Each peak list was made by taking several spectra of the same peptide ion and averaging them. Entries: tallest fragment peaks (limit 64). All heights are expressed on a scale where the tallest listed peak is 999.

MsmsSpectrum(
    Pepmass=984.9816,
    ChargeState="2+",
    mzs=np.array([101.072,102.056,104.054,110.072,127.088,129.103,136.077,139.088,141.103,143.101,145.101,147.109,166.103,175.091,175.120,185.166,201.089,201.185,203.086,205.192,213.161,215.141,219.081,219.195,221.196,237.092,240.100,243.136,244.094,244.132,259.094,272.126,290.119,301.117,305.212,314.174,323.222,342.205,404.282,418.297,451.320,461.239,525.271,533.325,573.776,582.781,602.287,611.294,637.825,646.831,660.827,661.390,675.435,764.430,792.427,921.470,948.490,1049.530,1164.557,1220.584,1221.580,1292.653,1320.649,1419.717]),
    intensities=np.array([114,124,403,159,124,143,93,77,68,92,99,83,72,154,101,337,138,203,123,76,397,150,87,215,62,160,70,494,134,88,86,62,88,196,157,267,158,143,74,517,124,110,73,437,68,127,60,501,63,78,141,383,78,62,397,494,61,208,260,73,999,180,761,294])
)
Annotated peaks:
237.09,y2+
418.30,b1+
533.33,b2+
661.39,b3+
792.43,b4+
921.47,b5+
1049.53,b6+
1164.56,b7+
1221.58,b8+
1320.65,b9+
1419.72,b10+
219.08,y2-H2O+
290.12,y3-H2O+
764.43,a4+
1292.65,a9+
175.09,internal-AM-CO
185.17,internal-VL-CO
201.09,internal-EA
203.09,internal-AM
213.16,internal-VL
215.14,internal-LE-CO
243.14,internal-LE
244.09,internal-DQ
272.13,internal-DGV
301.12,internal-QDG
314.17,internal-LEA
342.21,internal-VLE
101.07,imm(Q)
102.06,imm(E)
104.05,imm(M)
305.21,tag ion
Assignment: [+304.2054]-LDQMEQDGVVLEAMS [99%]
PTMs: an iTRAQ 8-plex tag on the N-terminus
Elemental formula: C75[13C]7H137N20[15N]O30S2
Theoretical neutral mass: 1967.9487 Da
Matched intensity: 70%
Cleavages seen: 11 of 14
Protein match: Transcriptional repressor MprA (mprA, P0ACR9)
Position in protein: 162-176
Protein's organism: Escherichia coli
Residues the ladder does not order: L11-A13, M14-S15

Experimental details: The sample originates from Escherichia coli. Which fragmentation method? HCD.